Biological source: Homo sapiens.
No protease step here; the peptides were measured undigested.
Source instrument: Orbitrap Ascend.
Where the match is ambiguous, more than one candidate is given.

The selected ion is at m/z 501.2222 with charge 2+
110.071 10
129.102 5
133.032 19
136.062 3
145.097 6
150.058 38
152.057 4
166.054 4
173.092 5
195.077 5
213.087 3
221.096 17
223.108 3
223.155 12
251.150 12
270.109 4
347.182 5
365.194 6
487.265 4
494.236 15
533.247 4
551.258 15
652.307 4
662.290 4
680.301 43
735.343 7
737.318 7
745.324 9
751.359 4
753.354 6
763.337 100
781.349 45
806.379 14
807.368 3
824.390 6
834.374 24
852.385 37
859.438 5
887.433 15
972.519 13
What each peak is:
150.058 → y1
221.096 → y2
251.150 → b2
365.194 → b3
494.236 → b4
551.258 → b5
680.301 → b6
781.349 → b7
852.385 → b8
347.182 → b3-H2O
533.247 → b5-H2O
662.290 → b6-H2O
763.337 → b7-H2O
834.374 → b8-H2O
223.155 → a2
652.307 → a6
753.354 → a7
824.390 → a8
145.097 → int(TA-CO)
173.092 → int(TA)
110.071 → imm H
Proposed sequence: HINEGETAM
Probability: 99%
Formula: C40H64N12O16S; Cleavages seen: 7 of 8; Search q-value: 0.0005; Protein match: Basigin (BSG, P35613); Precursor neutral mass: 1000.430 Da; Order taken from the database: H1-I2